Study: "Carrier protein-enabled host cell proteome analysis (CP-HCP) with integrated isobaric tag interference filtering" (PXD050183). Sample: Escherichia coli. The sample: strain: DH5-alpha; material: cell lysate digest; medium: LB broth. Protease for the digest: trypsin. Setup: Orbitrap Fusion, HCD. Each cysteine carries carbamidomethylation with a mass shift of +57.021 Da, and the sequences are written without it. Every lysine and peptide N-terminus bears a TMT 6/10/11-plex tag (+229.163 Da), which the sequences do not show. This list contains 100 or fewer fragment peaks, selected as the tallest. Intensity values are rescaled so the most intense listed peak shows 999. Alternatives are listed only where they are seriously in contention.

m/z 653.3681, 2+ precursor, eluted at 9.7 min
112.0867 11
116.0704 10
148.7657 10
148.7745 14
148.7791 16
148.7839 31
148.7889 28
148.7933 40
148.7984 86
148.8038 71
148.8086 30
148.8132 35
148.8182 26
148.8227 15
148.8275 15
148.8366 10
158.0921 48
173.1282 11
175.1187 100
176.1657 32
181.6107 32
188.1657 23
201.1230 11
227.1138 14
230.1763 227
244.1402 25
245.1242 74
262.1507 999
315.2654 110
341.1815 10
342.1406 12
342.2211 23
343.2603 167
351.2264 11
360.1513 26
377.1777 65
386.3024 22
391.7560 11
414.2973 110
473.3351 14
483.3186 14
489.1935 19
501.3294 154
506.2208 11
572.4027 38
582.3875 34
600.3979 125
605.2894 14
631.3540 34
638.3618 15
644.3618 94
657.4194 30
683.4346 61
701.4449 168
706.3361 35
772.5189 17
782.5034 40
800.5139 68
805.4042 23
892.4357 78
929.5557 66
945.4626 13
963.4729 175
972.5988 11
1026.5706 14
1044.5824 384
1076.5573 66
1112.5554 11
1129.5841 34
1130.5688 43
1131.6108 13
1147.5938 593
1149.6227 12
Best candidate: LASVTVEDSR [high, 99%]
Modified residues: only the fixed ones
Calculated monoisotopic mass: 1304.7139 Da
Intensity explained: 66%
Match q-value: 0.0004
Observed mass: 1304.722 Da
Termini: one end was not made by the enzyme
Residues the ladder does not order: none
Annotation:
112.0867 imm(R-NH3)
158.0921 y1-NH3
173.1282 int(VT-CO)
175.1187 y1
201.1230 int(VT)
244.1402 y2-H2O
245.1242 y2-NH3
262.1507 y2
315.2654 a1
343.2603 b1
360.1513 y3-NH3
377.1777 y3
386.3024 a2
414.2973 b2
473.3351 a3
483.3186 b3-H2O
489.1935 y4-NH3
501.3294 b3
506.2208 y4
582.3875 b4-H2O
600.3979 b4
605.2894 y5
644.3618 precursor-H2O++
683.4346 b5-H2O
701.4449 b5
706.3361 y6
772.5189 a6
782.5034 b6-H2O
800.5139 b6
805.4042 y7
892.4357 y8
929.5557 b7
945.4626 y9-H2O
963.4729 y9
1026.5706 b8-H2O
1044.5824 b8
1131.6108 b9